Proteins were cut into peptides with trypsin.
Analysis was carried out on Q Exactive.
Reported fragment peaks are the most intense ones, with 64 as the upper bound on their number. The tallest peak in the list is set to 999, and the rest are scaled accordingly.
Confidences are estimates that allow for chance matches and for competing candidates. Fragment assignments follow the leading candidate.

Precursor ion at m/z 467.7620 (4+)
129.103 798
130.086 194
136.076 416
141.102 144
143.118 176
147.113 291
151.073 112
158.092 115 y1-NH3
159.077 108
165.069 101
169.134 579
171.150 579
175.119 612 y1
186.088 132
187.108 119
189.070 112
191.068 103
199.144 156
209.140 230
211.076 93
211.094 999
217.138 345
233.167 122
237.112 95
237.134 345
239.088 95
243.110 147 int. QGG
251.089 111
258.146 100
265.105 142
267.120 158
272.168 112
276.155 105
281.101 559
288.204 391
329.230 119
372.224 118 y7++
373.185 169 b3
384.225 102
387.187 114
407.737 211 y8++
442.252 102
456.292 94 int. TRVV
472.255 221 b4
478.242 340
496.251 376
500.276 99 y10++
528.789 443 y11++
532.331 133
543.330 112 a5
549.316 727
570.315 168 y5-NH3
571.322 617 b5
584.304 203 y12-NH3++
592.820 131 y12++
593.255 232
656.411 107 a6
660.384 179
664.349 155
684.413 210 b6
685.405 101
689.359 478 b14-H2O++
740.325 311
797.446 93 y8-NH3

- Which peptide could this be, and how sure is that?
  {"DTRVVIQGGQAGVNAARR": 0.99}

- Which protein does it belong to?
  ATP citrate lyase, alpha subunit (aclA, A0A0K2G940), residues 8 to 25.